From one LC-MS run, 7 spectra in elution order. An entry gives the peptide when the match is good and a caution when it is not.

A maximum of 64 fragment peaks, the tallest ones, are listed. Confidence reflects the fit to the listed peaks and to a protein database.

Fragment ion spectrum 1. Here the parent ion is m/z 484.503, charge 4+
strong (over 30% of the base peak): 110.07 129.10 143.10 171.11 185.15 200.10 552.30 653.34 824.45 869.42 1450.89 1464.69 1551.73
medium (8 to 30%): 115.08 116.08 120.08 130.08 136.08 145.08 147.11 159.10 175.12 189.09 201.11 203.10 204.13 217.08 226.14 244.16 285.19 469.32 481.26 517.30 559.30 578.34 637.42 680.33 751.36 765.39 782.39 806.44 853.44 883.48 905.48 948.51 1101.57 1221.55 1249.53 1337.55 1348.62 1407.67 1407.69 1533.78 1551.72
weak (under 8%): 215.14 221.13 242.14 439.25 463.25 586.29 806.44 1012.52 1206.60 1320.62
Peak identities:
110.07: imm(H)
120.08: imm(F)
204.13: y2
285.19: y3-H2O
578.34: y6
883.48: y9
1012.52: y10
1206.60: y12
1407.67: y15
1464.69: y16
1551.73: y17
Candidates:
* VALVSGGGSGHEPAHAGFVGK picked at isotope +1	weak, 50%

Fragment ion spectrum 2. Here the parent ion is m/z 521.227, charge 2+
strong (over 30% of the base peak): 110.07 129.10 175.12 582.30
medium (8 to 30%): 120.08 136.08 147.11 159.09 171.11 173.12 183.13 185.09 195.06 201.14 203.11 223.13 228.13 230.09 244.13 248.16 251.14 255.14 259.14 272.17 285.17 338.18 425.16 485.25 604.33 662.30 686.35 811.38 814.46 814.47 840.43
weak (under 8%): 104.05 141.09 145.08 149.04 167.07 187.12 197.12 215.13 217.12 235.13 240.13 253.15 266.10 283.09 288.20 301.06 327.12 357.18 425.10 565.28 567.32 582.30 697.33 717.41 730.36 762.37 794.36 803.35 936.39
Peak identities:
136.08: imm(Y)
175.12: y1
338.18: y2
485.25: y3
565.28: y4-NH3
582.30: y4
697.33: y5
794.36: y6-NH3
811.38: y6
Candidates:
* DNNDPFYR picked at isotope +1	very strong, 99%

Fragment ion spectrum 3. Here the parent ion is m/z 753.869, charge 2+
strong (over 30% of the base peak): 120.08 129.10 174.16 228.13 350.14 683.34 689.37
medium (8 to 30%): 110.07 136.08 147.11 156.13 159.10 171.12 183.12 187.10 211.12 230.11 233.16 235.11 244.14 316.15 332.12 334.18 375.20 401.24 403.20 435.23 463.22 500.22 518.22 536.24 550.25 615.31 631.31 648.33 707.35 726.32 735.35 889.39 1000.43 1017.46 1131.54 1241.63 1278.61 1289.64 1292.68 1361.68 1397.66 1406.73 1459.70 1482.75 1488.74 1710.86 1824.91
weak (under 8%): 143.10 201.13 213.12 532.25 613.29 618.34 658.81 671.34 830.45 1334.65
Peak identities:
120.08: imm(F)
129.10: y1-H2O
136.08: imm(Y)
228.13: b2
332.12: internal YGE-H2O
350.14: internal YGE
375.20: b3
500.22: y8-H2O++
726.32: y6
889.39: y7
1000.43: y8-NH3
1017.46: y8
Candidates:
* LNFIQYGEETYK picked at isotope +2	strong, 85%

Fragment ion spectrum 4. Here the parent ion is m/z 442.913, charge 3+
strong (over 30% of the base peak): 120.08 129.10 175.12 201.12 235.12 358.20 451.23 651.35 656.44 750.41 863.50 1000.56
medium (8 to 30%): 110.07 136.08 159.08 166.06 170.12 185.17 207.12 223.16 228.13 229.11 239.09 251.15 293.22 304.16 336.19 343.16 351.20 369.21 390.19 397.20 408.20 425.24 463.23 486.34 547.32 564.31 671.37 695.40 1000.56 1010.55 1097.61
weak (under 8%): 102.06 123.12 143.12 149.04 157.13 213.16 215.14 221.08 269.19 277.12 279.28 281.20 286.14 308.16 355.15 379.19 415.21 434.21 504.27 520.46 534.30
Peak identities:
102.06: imm(E)
110.07: imm(H)
120.08: imm(F)
175.12: y1
201.12: a2
207.12: internal PH-CO
223.16: internal HL-CO
235.12: internal PH
251.15: internal HL
277.12: internal FE
304.16: y2
308.16: b3-H2O
434.21: y3-NH3
451.23: y3
463.23: b4
534.30: internal PHLVS
564.31: y4
651.35: y5
750.41: y6
863.50: y7
1000.56: y8
1097.61: y9
Candidates:
* IDPHLVSIFER picked at isotope +1	very strong, 99%

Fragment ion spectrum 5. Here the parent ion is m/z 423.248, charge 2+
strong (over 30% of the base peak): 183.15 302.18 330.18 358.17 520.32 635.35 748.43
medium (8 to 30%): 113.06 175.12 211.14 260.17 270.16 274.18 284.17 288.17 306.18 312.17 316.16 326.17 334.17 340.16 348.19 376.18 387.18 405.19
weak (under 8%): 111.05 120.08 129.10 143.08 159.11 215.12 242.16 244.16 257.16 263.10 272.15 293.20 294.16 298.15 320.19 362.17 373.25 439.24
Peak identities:
120.08: imm(F)
175.12: y1
183.15: a2
211.14: b2
326.17: b3
362.17: internal DFV
373.25: y3
376.18: internal LDF
520.32: y4
635.35: y5
748.43: y6
Candidates:
* PLDFVVR	very strong, 98%

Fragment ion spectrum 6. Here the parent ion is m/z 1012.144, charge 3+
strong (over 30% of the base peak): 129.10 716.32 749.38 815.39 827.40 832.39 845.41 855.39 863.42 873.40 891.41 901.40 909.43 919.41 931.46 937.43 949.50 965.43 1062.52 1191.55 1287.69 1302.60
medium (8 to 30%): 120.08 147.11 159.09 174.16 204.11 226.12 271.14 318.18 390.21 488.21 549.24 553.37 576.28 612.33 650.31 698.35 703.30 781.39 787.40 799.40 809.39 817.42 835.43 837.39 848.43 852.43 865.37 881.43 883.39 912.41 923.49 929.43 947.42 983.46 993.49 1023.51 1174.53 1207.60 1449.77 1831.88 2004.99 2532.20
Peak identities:
120.08: imm(F)
129.10: y1-H2O
159.09: imm(W)
318.18: y3
488.21: internal PFDQ
716.32: b7
787.40: a8
815.39: b8
832.39: y7
865.37: b16++
931.46: y8
1062.52: y9
1174.53: b11
1191.55: y10
1302.60: b12
Candidates:
* VYGAGHMVPFDQPENSLEMVNDWVNGK picked at isotope +1	strong, 85%

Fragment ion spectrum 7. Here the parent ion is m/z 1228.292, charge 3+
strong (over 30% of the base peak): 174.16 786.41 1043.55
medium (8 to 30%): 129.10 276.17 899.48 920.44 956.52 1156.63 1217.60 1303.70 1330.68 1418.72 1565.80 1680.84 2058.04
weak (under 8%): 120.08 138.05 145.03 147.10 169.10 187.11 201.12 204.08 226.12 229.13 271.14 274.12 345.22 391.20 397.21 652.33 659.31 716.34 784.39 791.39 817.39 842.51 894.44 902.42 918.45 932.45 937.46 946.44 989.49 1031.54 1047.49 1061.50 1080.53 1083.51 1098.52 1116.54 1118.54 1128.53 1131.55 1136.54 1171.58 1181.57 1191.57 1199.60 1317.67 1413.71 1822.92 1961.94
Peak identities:
120.08: imm(F)
169.10: internal PA
201.12: a2
226.12: internal GPA
276.17: y2
391.20: y3
397.21: internal PALD
786.41: y7
791.39: b7
899.48: y8
902.42: b8-H2O
920.44: b8
956.52: y9
1043.55: y10
1116.54: y21-NH3++
1118.54: b10
1131.55: b21++
1156.63: y11
1199.60: b11-H2O
1217.60: b11
1303.70: y12
1330.68: b12
1413.71: b13-H2O
1418.72: y13
1565.80: y14
1680.84: y15
Candidates:
* EVATFKDEPTVLTETGPALDFDFISGLPANLDTR picked at isotope +3	strong, 90%

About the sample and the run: Digest: trypsin.